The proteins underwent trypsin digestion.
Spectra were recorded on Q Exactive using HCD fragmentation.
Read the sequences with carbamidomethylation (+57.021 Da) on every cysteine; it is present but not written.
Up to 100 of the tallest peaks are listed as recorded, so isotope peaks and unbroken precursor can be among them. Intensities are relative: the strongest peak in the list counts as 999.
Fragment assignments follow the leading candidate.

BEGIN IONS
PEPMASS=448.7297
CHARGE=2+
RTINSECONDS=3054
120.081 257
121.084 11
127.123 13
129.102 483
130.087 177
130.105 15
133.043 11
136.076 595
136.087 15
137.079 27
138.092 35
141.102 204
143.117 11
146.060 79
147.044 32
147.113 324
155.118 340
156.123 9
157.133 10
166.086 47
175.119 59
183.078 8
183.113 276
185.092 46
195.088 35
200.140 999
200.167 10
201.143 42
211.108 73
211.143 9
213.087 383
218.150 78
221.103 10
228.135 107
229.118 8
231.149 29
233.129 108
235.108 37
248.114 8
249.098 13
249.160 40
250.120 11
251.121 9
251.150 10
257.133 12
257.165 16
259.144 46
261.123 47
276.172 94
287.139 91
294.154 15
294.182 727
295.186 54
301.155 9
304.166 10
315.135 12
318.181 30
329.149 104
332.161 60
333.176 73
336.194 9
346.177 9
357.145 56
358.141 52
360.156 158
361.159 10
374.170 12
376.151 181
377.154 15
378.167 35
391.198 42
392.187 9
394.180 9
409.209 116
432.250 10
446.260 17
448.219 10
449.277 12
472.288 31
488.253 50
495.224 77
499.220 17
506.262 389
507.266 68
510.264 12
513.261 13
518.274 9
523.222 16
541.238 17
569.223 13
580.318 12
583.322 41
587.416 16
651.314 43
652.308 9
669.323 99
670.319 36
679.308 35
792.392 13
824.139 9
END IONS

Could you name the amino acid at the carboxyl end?
Lysine, written K.

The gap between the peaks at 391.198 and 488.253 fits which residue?
The gap is 97.055, which matches proline (P), residue mass 97.053.

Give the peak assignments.
imm(F) 120.081, imm(F) iso1 121.084, y_1-H2O 129.102, y_1-NH3 130.087, y_1-H2O iso1 130.105, imm(Y) 136.076, imm(Y) iso1 137.079, y_1 147.113, internal PD-CO 185.092, a_2 200.140, a_2 iso1 201.143, b_2-NH3 211.108, internal PD 213.087, b_2 228.135, internal YP-CO 233.129, internal YP 261.123, y_2-H2O 276.172, y_2 294.182, y_2 iso1 295.186, internal PDF 360.156, internal PDF iso1 361.159, b_3-NH3 374.170, internal YPD 376.151, internal YPD iso1 377.154, b_3 391.198, y_3-NH3 392.187, y_3 409.209, b_4 488.253, y_4 506.262, y_4 iso1 507.266, internal YPDF 523.222, y_5-H2O 651.314, y_5 669.323

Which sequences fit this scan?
{"NIYPDFK": "99%"}

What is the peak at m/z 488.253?
That's b_4 at m/z 488.253, in other words the first 4 residues (NIYP), charge 1+.

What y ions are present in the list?
y1, y2, y3, y4 and y5.